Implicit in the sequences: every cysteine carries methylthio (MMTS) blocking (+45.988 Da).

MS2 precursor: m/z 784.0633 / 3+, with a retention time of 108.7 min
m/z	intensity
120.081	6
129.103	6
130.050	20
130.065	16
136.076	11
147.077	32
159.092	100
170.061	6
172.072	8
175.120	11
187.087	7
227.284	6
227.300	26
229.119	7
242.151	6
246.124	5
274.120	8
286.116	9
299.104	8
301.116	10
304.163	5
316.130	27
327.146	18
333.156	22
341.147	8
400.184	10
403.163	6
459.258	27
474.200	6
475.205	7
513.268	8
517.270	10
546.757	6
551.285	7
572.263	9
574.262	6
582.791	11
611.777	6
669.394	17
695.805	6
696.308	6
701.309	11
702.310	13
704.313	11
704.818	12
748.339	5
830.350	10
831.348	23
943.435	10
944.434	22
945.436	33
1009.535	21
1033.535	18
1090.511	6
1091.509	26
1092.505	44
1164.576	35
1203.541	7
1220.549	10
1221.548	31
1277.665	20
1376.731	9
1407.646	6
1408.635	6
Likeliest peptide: LQVEHPVTEMIVGQDLVEWQ - 90%
Mods: none | Formula: C105H164N26O33S | Calculated monoisotopic mass: 2349.1675 Da | Share of listed intensity explained: 36% | Backbone bonds with an ion: 8 of 19 | Precursor neutral mass: 2349.168 Da | Termini: one end was not made by the enzyme
Peak annotations:
130.050,y1-NH3
147.077,y1
159.092,W immonium
242.151,b2
301.116,GQD internal
304.163,b5^2
316.130,y2-NH3
333.156,y2
400.184,VGQD internal
517.270,b9^2
582.791,b10^2
1033.535,b9
1164.576,b10
1277.665,b11
1376.731,b12

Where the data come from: Sampled organism(s): Arabidopsis thaliana. Proteins were cut into peptides with trypsin. Acquired on Orbitrap Exploris 480 with HCD.